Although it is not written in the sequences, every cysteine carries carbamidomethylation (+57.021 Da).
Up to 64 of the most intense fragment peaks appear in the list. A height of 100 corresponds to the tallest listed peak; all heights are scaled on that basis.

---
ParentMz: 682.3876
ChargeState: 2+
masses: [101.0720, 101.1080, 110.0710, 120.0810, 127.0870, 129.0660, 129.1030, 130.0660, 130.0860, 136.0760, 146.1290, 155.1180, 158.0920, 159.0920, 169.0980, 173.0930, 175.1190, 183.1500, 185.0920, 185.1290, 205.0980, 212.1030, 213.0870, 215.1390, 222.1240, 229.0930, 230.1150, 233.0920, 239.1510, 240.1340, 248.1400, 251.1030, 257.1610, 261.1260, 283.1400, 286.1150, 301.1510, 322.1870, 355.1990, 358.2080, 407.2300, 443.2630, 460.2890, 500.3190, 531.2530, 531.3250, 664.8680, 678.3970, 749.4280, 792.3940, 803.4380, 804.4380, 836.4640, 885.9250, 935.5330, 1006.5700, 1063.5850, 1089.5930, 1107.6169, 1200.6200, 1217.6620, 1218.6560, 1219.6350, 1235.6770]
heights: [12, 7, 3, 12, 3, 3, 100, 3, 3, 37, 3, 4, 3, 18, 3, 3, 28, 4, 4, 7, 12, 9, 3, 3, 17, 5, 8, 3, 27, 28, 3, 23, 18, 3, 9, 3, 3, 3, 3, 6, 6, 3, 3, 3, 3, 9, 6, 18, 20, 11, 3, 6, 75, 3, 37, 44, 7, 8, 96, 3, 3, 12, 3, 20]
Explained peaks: 1107.6169: y11, 836.4640: y8, 1006.5700: y10, 935.5330: y9, 175.1190: y1, 240.1340: b2-NH3, 239.1510: b2-H2O, 749.4280: y7, 1235.6770: y12, 257.1610: b2, 678.3970: y6, 120.0810: immonium F, 1218.6560: y12-NH3, 101.0720: immonium Q, 212.1030: QT-H2O internal, 531.3250: y5, 283.1400: QTA-H2O internal, 230.1150: QT internal, 185.1290: AL internal, 101.1080: a1, 358.2080: b3, 1217.6620: y12-H2O, 443.2630: y4-NH3, 301.1510: QTA internal, 158.0920: y1-NH3, 460.2890: y4, 173.0930: TA internal
Assignment: KQTAVSAFATALR (very strong)
Mods: none
Chemical formula: C60H102N18O18
Error: -1.0 ppm
Explained intensity: 61%
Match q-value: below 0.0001
Source protein: T-complex protein 1 subunit beta (NCU02207, Q7S465)
Residues: 429-441
Organism: Neurospora crassa
Residues whose order the peaks leave open: T10-L12

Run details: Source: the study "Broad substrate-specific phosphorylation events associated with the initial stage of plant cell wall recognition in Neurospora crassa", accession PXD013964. The specimen is from Neurospora crassa. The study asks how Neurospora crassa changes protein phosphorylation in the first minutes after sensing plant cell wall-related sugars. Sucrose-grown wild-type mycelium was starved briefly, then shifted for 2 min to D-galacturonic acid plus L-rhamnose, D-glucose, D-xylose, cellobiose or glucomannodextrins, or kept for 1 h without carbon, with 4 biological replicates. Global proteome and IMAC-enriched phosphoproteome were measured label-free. For digestion, trypsin was used. Instrument = Q Exactive.